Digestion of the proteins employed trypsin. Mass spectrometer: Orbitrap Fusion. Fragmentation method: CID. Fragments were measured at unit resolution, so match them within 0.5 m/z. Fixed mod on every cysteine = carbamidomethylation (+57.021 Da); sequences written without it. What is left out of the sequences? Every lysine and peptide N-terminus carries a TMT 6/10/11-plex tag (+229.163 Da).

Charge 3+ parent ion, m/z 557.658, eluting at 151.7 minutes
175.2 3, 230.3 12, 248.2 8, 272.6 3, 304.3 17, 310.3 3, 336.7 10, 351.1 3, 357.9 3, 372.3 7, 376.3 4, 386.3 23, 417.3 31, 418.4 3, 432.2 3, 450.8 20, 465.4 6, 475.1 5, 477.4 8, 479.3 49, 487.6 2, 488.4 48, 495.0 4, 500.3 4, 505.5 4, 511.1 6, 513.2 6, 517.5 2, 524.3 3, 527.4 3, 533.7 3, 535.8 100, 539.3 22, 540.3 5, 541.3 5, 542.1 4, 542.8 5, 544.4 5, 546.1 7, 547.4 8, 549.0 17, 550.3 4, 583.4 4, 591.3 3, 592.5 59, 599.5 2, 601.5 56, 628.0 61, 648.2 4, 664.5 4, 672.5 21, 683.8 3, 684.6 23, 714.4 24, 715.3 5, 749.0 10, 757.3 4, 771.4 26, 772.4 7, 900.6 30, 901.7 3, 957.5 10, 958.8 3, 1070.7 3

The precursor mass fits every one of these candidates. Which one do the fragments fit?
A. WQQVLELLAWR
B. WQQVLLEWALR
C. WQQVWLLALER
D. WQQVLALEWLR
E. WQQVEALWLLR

(C)
Series b and y, matched ions: 9 for A, 8 for B, 16 for C, 8 for D and 10 for E.

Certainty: very strong
Interpreted peaks: 175.2 [y1], 304.3 [y2], 336.7 [b3(2+)], 357.9 [y6(2+)], 386.3 [b4(2+)], 417.3 [y3], 418.4 [y3 M+1], 450.8 [y7(2+)], 479.3 [b5(2+)], 488.4 [y4], 500.3 [y8(2+)], 535.8 [b6(2+)], 544.4 [b2], 592.5 [b7(2+)], 601.5 [y5], 628.0 [b8(2+)], 672.5 [b3], 684.6 [b9(2+)], 714.4 [y6], 715.3 [y6 M+1], 749.0 [b10(2+)], 771.4 [b4], 772.4 [b4 M+1], 900.6 [y7], 901.7 [y7 M+1], 957.5 [b5], 1070.7 [b6]